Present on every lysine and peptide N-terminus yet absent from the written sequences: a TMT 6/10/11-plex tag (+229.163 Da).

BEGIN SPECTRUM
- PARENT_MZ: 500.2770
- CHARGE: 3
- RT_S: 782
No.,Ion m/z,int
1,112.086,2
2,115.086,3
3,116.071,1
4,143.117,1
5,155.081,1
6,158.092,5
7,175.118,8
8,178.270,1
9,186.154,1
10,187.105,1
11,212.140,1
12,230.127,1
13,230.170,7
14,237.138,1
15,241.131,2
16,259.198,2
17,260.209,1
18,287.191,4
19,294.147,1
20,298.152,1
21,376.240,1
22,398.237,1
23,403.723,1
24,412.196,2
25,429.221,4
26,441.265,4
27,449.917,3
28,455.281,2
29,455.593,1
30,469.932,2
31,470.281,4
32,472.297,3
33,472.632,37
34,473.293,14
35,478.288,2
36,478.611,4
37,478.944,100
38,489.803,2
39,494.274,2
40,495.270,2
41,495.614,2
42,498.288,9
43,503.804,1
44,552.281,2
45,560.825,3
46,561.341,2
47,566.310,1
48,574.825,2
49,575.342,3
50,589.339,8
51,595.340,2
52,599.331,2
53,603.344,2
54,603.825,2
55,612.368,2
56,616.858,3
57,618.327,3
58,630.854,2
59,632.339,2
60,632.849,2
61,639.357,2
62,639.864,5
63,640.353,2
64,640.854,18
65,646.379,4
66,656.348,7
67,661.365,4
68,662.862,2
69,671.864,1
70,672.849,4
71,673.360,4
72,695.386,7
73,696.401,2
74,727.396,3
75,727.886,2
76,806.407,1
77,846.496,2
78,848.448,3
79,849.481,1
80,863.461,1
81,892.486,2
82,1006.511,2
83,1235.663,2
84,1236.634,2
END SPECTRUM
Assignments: 175.118 = y1; 287.191 = b1; 441.265 = b3; 498.288 = b4; 595.340 = b5; 503.804 = b9++; 560.825 = b11++; 589.339 = b12++; 158.092 = y1-NH3; 429.221 = y5-CH4SO; 656.348 = y8-CH4SO; 259.198 = a1; 478.944 = p-CH4SO+++; 494.274 = p-H2O+++; 112.086 = imm(R-NH3); 230.170 = whole tag
First choice: GPGGPR[+28.0313]GGLGGGM[+15.9949]R, probability 35%
Neutral mass: 1497.809 Da

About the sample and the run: Organisms in this study: Homo sapiens and Rattus norvegicus. Protein cleavage by Arg-C. Fragment spectra were generated by HCD and measured on Orbitrap Fusion Lumos.